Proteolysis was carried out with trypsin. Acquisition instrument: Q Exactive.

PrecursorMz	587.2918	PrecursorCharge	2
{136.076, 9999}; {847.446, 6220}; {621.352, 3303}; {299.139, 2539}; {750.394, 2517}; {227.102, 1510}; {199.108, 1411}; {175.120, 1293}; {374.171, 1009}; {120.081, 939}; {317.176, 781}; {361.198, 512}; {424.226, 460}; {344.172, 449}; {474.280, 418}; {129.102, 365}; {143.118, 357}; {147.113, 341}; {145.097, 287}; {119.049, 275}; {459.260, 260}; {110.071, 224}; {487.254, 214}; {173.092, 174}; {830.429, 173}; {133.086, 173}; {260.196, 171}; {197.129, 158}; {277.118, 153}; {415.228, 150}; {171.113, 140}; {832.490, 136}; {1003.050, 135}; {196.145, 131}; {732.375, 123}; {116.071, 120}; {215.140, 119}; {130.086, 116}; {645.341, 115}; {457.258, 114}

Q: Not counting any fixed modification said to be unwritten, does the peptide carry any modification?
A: No, none.

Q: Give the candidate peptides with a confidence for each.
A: YYPEFLWR (99%)

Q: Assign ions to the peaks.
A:
imm Y: 136.08
y6: 847.45
y4: 621.35
a2: 299.14
y5: 750.39
internal-PE: 227.10
internal-PE-CO: 199.11
y1: 175.12
internal-PEF: 374.17
imm F: 120.08
y2: 361.20
y6²⁺: 424.23
y2-NH3: 344.17
y3: 474.28
internal-PEFL: 487.25
internal-EF: 277.12
y5-H2O: 732.38
y3-NH3: 457.26

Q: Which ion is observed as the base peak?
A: That peak, m/z 136.076, is imm Y: the immonium ion of tyrosine.

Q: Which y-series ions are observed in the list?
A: y1, y2, y3, y4, y5 and y6.

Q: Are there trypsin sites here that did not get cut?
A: There are none.